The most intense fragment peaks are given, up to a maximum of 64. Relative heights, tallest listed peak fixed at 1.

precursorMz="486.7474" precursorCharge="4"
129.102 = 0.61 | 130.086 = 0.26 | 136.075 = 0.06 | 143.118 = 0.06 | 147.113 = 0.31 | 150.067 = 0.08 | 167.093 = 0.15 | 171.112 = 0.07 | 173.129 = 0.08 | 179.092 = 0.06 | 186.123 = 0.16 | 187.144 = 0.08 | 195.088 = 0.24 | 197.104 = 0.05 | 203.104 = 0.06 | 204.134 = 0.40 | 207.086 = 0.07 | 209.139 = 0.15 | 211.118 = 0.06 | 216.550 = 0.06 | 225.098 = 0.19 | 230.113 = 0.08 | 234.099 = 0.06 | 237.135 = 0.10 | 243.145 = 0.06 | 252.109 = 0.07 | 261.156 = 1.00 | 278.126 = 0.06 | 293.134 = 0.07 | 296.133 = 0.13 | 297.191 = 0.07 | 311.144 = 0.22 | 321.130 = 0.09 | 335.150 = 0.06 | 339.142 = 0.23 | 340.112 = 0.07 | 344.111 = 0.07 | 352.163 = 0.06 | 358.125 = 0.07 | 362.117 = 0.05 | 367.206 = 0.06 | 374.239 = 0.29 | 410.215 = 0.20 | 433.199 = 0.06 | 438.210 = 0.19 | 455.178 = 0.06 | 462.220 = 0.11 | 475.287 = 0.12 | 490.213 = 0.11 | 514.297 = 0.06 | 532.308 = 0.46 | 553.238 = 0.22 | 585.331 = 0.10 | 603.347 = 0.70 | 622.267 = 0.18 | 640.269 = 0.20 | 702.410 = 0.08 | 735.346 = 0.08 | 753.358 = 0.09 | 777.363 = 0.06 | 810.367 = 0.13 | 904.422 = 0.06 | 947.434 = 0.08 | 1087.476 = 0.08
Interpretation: GGSHVDSIGHGTHVAGTIGGK
Conf.: 98%
Mods: none
Formula: C81H130N28O28
Theoretical neutral mass: 1942.9609 Da
Explained intensity: 81%
Bonds covered: 15 of 20
Neutral mass: 1942.960 Da
Specificity: one end was not made by the enzyme
Identified fragments:
129.102 = 0.61 y(1)-H2O | 130.086 = 0.26 y(1)-NH3 | 136.075 = 0.06 unknown | 143.118 = 0.06 internal IG-CO | 147.113 = 0.31 y(1) | 150.067 = 0.08 unknown | 167.093 = 0.15 internal GH-CO | 171.112 = 0.07 internal IG | 173.129 = 0.08 unknown | 179.092 = 0.06 unknown | 186.123 = 0.16 y(2)-H2O | 187.144 = 0.08 unknown | 195.088 = 0.24 internal GH | 197.104 = 0.05 internal SH-CO | 203.104 = 0.06 unknown | 204.134 = 0.40 y(2) | 207.086 = 0.07 internal SH-H2O | 209.139 = 0.15 internal HV-CO | 211.118 = 0.06 unknown | 216.550 = 0.06 unknown | 225.098 = 0.19 internal SH | 230.113 = 0.08 internal AGT | 234.099 = 0.06 unknown | 237.135 = 0.10 internal HV | 243.145 = 0.06 y(3)-H2O | 252.109 = 0.07 internal GHG | 261.156 = 1.00 y(3) | 278.126 = 0.06 internal HGT-H2O | 293.134 = 0.07 unknown | 296.133 = 0.13 internal HGT | 297.191 = 0.07 unknown | 311.144 = 0.22 a(4) | 321.130 = 0.09 b(4)-H2O | 335.150 = 0.06 unknown | 339.142 = 0.23 b(4) | 340.112 = 0.07 unknown | 344.111 = 0.07 unknown | 352.163 = 0.06 internal HVD | 358.125 = 0.07 unknown | 362.117 = 0.05 unknown | 367.206 = 0.06 unknown | 374.239 = 0.29 y(4) | 410.215 = 0.20 a(5) | 433.199 = 0.06 unknown | 438.210 = 0.19 b(5) | 455.178 = 0.06 unknown | 462.220 = 0.11 unknown | 475.287 = 0.12 y(5) | 490.213 = 0.11 unknown | 514.297 = 0.06 y(6)-H2O | 532.308 = 0.46 y(6) | 553.238 = 0.22 b(6) | 585.331 = 0.10 y(7)-H2O | 603.347 = 0.70 y(7) | 622.267 = 0.18 unknown | 640.269 = 0.20 b(7) | 702.410 = 0.08 y(8) | 735.346 = 0.08 b(16) 2+ | 753.358 = 0.09 b(8) | 777.363 = 0.06 unknown | 810.367 = 0.13 b(9) | 904.422 = 0.06 unknown | 947.434 = 0.08 b(10) | 1087.476 = 0.08 unknown

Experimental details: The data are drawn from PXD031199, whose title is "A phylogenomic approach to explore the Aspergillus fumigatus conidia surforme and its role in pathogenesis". Experimental condition: material: conidial surface peptides (trypsin shaving); medium: potato dextrose agar. Digestion: trypsin. Spectra were acquired on Q Exactive HF.